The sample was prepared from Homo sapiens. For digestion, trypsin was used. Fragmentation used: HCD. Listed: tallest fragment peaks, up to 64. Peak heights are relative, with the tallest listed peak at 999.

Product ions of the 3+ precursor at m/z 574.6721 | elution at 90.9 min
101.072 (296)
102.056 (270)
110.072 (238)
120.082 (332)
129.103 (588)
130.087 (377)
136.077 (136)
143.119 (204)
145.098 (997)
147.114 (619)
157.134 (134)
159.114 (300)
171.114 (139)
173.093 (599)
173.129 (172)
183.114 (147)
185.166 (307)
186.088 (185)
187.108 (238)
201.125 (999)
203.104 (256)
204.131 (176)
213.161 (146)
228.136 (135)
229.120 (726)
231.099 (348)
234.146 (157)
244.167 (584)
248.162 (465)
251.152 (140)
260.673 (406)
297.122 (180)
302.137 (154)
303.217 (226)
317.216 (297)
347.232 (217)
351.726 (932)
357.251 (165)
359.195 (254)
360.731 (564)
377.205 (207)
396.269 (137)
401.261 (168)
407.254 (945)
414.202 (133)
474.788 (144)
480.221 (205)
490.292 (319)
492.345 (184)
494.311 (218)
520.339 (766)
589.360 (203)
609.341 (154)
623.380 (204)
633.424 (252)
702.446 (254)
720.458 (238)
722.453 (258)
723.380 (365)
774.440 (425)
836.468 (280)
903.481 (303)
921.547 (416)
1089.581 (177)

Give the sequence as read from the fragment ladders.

Charge 3+ and m/z 574.6721 put the neutral mass of the precursor at 1720.994 Da.

y ions: C-terminus first, starting mass water plus a proton (19.018):
y1 147.114: +128.096 = K
y2 248.162: +101.048 = T
y3 377.205: +129.043 = E
y4 490.292: +113.087 = L/I
y5 589.360: +99.068 = V
y7 774.440: +185.080 = a gap, perhaps A + N, or G + Q
y8 903.481: +129.041 = E
y10 1089.581: +186.100 = a gap, perhaps S + V
Final y -> MH+: 632.42 = a gap, not read here

b series, N-terminal residue first, counted from a proton (1.007):
b? 407.254: +406.247 = a gap, not read here
b? 520.339: +113.085 = L/I
b? 633.424: +113.085 = L/I
b? 720.458: +87.034 = S

Across the two ladders, b 720.458 to the complement of y 903.481: 99.07 = V

Sequence with mass gaps: (406.247 Da)LLSVE(185.080 Da)VLETK. I and L are not distinguished.

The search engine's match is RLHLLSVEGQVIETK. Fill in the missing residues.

Gap 406.247 -> RLH (406.244)
Gap 185.080 -> GQ (185.080)
Calculated mass 1720.984 Da; observed 1720.994 Da.

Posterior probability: 99%
Labelled peaks: {"101.072": "Imm-Q", "102.056": "Imm-E", "110.072": "Imm-H", "129.103": "y(1)-H2O", "130.087": "y(1)-NH3", "147.114": "y(1)", "159.114": "int(SV-CO)", "173.129": "int(LS-CO)", "183.114": "int(LS-H2O)", "185.166": "int(VI-CO)", "186.088": "int(GQ)", "187.108": "int(SV)", "201.125": "int(LS)", "203.104": "int(ET-CO)", "204.131": "b(3) 2+", "213.161": "int(VI)", "228.136": "int(QV)", "229.120": "int(VE)", "231.099": "int(ET)", "248.162": "y(2)", "251.152": "int(LH)", "260.673": "b(4) 2+", "317.216": "b(5) 2+", "351.726": "b(6)-H2O 2+", "359.195": "y(3)-H2O", "360.731": "b(6) 2+", "377.205": "y(3)", "401.261": "b(7)-H2O 2+", "407.254": "b(3)", "414.202": "int(VEGQ)", "474.788": "b(8) 2+", "490.292": "y(4)", "492.345": "a(4)", "520.339": "b(4)", "589.360": "y(5)", "633.424": "b(5)", "702.446": "b(6)-H2O", "720.458": "b(6)", "774.440": "y(7)", "903.481": "y(8)", "1089.581": "y(10)"}